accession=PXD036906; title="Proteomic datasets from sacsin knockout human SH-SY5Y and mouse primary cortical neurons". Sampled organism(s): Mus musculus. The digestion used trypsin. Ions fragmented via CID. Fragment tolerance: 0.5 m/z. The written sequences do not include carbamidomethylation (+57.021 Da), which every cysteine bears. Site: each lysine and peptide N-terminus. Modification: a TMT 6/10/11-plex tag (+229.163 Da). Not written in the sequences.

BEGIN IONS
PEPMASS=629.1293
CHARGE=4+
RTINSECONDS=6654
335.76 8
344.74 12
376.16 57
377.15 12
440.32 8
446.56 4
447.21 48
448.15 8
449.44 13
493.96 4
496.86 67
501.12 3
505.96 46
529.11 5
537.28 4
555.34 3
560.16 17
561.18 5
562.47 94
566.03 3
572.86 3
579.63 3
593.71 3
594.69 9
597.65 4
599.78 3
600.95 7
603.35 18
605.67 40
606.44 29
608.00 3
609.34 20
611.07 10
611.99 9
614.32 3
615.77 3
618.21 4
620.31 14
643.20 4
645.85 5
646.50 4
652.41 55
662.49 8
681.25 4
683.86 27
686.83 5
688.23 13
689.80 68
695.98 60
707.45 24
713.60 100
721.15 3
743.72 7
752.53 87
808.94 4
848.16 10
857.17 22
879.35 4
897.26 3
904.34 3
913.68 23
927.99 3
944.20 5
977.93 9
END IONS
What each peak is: 344.74 (y4++); 376.16 (y1+); 377.15 (y1+ M+1); 447.21 (y2+); 448.15 (y2+ M+1); 505.96 (b8++); 555.34 (b3+); 560.16 (y3+); 561.18 (y3+ M+1); 562.47 (b9++); 594.69 (y9++); 605.67 (b10++); 652.41 (y10++); 688.23 (y4+); 695.98 (y11++); 752.53 (y12++); 808.94 (y13++); 857.17 (b15++); 913.68 (b16++); 977.93 (b17++)
Match: LLVALGTLISDDSNAIQLAK [0.99]
Mods: only the fixed ones
Mass error: -0.0 ppm
Species: Mus musculus
Observed mass: 2512.488 Da
Residues whose order the peaks leave open: L1-V3, A4-T7, D12-A15